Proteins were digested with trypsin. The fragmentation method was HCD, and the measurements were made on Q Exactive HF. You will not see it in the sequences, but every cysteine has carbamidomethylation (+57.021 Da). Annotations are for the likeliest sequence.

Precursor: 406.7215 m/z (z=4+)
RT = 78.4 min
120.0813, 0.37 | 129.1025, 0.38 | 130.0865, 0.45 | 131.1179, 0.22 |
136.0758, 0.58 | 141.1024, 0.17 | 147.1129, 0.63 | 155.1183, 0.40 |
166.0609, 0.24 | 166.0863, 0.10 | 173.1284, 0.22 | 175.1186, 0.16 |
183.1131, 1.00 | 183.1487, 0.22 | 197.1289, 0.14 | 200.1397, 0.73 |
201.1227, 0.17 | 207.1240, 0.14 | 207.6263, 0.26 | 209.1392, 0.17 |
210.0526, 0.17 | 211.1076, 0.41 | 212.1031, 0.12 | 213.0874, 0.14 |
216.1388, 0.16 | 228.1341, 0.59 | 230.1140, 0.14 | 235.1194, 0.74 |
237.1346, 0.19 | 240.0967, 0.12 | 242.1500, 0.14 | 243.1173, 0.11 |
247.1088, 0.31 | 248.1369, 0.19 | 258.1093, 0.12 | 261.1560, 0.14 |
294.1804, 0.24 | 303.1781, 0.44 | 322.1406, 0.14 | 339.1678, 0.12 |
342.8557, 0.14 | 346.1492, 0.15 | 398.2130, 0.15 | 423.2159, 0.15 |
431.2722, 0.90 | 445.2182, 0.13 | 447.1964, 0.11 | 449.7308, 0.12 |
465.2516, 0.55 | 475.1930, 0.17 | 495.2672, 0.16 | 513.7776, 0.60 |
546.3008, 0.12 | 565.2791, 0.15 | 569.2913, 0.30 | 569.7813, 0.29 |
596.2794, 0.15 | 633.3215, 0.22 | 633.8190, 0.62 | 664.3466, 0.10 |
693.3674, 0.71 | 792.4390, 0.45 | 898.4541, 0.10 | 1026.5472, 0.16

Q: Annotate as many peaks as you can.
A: y(1) +K at 147.1129, y(3) +QR at 431.2722, y(3)++ at 216.1388, y(4) +D at 546.3008, y(5) +F at 693.3674, y(6) +V at 792.4390, y(7)++ +H at 465.2516, y(8) +P at 1026.5472, y(8)++ at 513.7776, y(8)+++ at 342.8557, b(2) +LN at 228.1341, y(1)-H2O at 129.1025, y(1)-NH3 at 130.0865, y(3)-NH3++ at 207.6263, y(9)-H2O++ at 569.2913, y(9)-NH3++ at 569.7813, y(10)-H2O++ at 633.3215, y(10)-NH3++ at 633.8190, b(2)-NH3 at 211.1076, a(2) at 200.1397, int PH-CO at 207.1240, int HV-CO at 209.1392, int QE-CO at 230.1140, int PH at 235.1194, int HV at 237.1346, int QE-H2O at 240.0967, int LQ at 242.1500, int QE at 258.1093, int PHVFD at 596.2794, imm(F) at 120.0813

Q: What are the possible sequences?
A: LNLQEPHVFDQRK, firm, 99%

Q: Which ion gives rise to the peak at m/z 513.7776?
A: You are looking at y(8)++ at m/z 513.7776, which corresponds to the last 8 residues (PHVFDQRK), charge 2+.

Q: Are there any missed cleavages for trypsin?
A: n = 1; after R12.

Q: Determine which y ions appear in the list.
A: y1, y3, y4, y5, y6, y7 and y8.

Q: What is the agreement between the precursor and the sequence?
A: From the calculated m/z, 406.7205, an error of +2.5 ppm follows.